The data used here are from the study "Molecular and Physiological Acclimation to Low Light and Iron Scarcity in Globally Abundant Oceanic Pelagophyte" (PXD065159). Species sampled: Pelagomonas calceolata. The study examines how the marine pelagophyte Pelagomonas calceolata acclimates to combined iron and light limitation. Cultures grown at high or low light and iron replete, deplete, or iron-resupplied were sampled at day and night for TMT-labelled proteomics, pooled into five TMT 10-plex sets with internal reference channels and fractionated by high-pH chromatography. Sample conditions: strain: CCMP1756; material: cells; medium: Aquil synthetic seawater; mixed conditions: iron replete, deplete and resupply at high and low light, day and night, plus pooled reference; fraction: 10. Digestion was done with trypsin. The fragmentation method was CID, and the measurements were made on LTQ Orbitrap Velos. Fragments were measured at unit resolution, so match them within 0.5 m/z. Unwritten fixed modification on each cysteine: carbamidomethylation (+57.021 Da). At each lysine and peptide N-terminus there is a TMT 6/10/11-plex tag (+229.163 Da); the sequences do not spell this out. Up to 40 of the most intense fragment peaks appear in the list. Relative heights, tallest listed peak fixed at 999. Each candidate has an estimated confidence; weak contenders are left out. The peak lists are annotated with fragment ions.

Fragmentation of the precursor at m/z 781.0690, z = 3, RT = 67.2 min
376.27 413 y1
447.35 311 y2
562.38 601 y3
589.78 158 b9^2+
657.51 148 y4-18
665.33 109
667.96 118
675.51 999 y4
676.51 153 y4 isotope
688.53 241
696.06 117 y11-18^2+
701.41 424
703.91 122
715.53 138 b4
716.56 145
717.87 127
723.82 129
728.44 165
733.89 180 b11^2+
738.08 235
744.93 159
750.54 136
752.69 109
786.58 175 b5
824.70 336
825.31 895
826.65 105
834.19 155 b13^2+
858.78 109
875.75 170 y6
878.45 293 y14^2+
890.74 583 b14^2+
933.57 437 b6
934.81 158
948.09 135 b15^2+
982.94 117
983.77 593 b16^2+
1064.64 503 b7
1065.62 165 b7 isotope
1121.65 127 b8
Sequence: QLDEAFMGGCQSILDAK (confidence 99%)
Modified residues: only the fixed ones | Chemical formula: C95[13C]8H167N23[15N]2O32S2 | Calculated monoisotopic mass: 2340.1859 Da | Explained intensity: 62% | Cleavages seen: 12 of 16 | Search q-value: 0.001 | Measured neutral mass: 2340.185 Da